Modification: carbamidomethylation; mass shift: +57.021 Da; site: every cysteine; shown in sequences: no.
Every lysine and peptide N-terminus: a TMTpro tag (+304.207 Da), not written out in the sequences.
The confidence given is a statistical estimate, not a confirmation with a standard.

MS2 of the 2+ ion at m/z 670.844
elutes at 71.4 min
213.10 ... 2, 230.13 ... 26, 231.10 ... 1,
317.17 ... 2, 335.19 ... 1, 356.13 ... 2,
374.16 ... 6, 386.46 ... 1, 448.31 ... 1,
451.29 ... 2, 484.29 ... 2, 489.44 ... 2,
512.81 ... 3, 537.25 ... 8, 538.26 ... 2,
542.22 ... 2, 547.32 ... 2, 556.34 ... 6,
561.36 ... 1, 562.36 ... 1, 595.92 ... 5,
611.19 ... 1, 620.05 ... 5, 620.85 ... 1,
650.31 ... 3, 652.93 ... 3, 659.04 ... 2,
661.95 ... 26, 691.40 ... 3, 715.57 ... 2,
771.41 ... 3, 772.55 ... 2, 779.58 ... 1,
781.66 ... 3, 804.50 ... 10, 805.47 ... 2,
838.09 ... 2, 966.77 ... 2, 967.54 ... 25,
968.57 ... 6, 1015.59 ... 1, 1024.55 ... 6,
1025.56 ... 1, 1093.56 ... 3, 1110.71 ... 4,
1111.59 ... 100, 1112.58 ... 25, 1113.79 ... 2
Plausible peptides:
  AWELYGSPN, 99%
Molecular formula: C56[13C]7H90N12[15N]2O18; Matched intensity: 79%; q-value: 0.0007; From protein: Glutathione synthetase (GSS, P48637); Protein's organism: Homo sapiens; Neutral mass: 1339.673 Da; Termini: one end was not made by the enzyme
Explained peaks:
- 1111.59: b7
- 230.13: y2
- 661.95: prec-H2O^2
- 967.54: b5
- 1112.58: b7 isotope
- 804.50: b4
- 537.25: y5
- 968.57: b5 isotope
- 1024.55: b6
- 374.16: y4
- 650.31: y6
- 691.40: b3
- 1093.56: b7-H2O
- 317.17: y3
- 356.13: y4-H2O
- 805.47: b4 isotope
- 538.26: y5 isotope
- 1025.56: b6 isotope
- 562.36: b2

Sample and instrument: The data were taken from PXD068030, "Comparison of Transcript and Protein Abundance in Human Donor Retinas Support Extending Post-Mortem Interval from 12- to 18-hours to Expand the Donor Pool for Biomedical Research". Organism(s): Homo sapiens. Sample conditions: material: retina (macular punch inferior to fovea); mixed in multiplex: post-mortem interval 12 h and 18 h, 7 donors; fraction: high pH fraction 23% acetonitrile. Enzymatic digestion was performed using trypsin. MS/MS on Orbitrap Eclipse, fragmentation by CID. MS2 resolution: low (0.5 m/z tolerance).